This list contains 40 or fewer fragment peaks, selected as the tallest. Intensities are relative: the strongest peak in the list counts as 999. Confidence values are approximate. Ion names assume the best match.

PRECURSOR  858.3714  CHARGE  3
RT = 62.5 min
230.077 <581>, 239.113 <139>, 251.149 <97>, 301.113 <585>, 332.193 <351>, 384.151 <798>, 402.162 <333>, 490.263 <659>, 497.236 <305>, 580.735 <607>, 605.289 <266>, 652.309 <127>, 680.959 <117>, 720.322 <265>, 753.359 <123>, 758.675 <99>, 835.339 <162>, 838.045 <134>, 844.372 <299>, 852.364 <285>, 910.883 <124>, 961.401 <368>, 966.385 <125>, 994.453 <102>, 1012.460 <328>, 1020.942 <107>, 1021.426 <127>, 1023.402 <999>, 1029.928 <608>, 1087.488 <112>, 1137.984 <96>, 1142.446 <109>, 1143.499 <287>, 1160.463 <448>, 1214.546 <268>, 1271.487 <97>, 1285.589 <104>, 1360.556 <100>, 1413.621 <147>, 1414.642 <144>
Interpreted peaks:
- 1023.402: y10
- 384.151: b4-H2O
- 490.263: y5
- 1029.928: y20++
- 580.735: y11++
- 301.113: b3
- 230.077: b2
- 1160.463: y11
- 961.401: y19++
- 332.193: y3
- 402.162: b4
- 1012.460: b10
- 497.236: b5-H2O
- 1143.499: b11
- 852.364: precursor-H2O+++
- 1214.546: b12
- 605.289: y6
- 720.322: y7
- 835.339: y8
- 1413.621: b14
- 239.113: internal HT
- 1021.426: y20-NH3++
- 652.309: b6
- 966.385: y9
- 910.883: y18++
- 753.359: b7
- 1142.446: y11-H2O
- 1020.942: y20-H2O++
- 1285.589: b13
- 994.453: b10-H2O
- 1271.487: y12-NH3
- 251.149: internal LH
Suggested sequence: (carb)-DAATLHTSTAMAAQHGMDDDGTGQK
Estimated confidence: very high
Mods: carbamylation on the N-terminus | Calculated mass: 2572.0918 Da | Precursor mass error: +0.2 ppm | Share of listed intensity explained: 90% | Cleavages seen: 18 of 24 | From protein: Gelsolin (GSN, P06396) | Location: 423-447 | Species: Homo sapiens | Measured neutral mass: 2572.092 Da

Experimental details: The sample was obtained from Homo sapiens. Sample conditions: material: saphenous vein tissue; clinical group: varicose vein; extract: 4 M guanidine hydrochloride extract. MS2 fragmentation method: HCD.